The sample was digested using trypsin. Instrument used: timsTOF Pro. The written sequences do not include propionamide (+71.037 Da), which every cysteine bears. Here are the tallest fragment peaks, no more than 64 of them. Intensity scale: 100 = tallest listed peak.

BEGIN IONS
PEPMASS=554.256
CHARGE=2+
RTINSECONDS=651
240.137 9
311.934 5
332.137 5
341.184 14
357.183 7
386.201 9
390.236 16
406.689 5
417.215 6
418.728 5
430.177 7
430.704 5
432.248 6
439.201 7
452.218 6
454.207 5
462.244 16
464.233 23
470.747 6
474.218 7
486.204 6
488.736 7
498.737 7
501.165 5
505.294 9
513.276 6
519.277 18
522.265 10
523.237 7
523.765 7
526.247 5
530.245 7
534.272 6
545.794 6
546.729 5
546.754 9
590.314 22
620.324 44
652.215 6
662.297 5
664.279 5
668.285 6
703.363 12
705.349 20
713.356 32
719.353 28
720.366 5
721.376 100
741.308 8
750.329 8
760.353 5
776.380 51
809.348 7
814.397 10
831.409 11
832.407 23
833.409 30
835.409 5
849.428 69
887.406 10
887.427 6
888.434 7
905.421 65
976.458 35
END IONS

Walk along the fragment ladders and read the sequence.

Precursor neutral mass is 1106.497 Da (m/z 554.256, charge state 2+).

y fragments, read from the C-terminus, starting with one water and one proton (19.018):
y? 390.236: +371.218 = a stretch that the mass alone does not identify
y? 519.277: +129.041 = E
y? 590.314: +71.037 = A
y? 719.353: +129.039 = E
y? 776.380: +57.027 = G
y? 905.421: +129.041 = E
y? 976.458: +71.037 = A
What remains between the final y ion and the whole peptide (MH+)? 131.05 = M

Partial sequence: MAEGEAE(371.218 Da).

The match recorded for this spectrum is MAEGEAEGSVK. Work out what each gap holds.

The gap of 371.218 is GSVK, calculated 371.217.
Whole peptide: calculated 1106.491 Da, measured 1106.497.

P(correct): 99%
Labelled peaks:
- y9, 905.42
- y8, 776.38
- y10, 976.46
- y7, 719.35
- y6, 590.31
- y5, 519.28
- y4, 390.24
- y9-H2O, 887.41
- y10++, 488.74
Probable co-eluting peptide: GTVQTGVDTTK, 2+, precursor 553.79. Ions: b4 386.20, y4 464.23, y6 620.32, y7 721.38, y8 849.43